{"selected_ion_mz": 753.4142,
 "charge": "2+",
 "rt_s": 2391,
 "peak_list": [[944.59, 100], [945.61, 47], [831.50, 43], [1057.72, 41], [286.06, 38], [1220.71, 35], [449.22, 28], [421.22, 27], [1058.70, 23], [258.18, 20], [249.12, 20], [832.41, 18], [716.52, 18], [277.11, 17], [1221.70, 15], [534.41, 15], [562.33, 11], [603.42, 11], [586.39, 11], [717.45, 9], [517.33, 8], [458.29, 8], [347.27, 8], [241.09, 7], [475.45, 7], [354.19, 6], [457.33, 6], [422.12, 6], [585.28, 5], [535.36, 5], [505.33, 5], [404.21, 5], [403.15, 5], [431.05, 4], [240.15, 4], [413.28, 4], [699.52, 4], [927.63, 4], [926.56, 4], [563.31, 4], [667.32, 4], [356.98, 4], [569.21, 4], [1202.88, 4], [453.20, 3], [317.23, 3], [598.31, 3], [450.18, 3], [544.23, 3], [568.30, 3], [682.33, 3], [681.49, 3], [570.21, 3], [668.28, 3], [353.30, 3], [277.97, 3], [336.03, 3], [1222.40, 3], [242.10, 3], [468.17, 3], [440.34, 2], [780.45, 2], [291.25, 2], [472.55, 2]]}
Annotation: 258.18 is a(3), 286.06 is b(3), 347.27 is y(3), 421.22 is a(4), 449.22 is b(4), 450.18 is b(4) M+1, 457.33 is y(4)-H2O, 458.29 is y(4)-NH3, 475.45 is y(4), 534.41 is a(5), 544.23 is b(5)-H2O, 562.33 is b(5), 563.31 is b(5) M+1, 585.28 is y(5)-H2O, 586.39 is y(5)-NH3, 603.42 is y(5), 699.52 is y(6)-NH3, 716.52 is y(6), 717.45 is y(6) M+1, 831.50 is y(7), 832.41 is y(7) M+1, 926.56 is y(8)-H2O, 927.63 is y(8)-NH3, 944.59 is y(8), 945.61 is y(8) M+1, 1057.72 is y(9), 1058.70 is y(9) M+1, 1220.71 is y(10), 1221.70 is y(10) M+1
Hits:
* N(deam)GIYIIDLQQTVK, probability 0.98
Modifications: deamidation on N1
Formula: C68H112N16O22
Theoretical neutral mass: 1504.8137 Da
Share of listed intensity explained: 78%
Bonds covered: 8 of 12
Residues the ladder does not order: N1-I3, T11-K13

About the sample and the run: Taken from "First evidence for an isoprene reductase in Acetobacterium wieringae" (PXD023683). Digestion protease: trypsin. Spectra were acquired by HCD fragmentation; the instrument was Orbitrap Fusion Lumos. Low-resolution MS/MS; allow 0.5 m/z on fragment masses.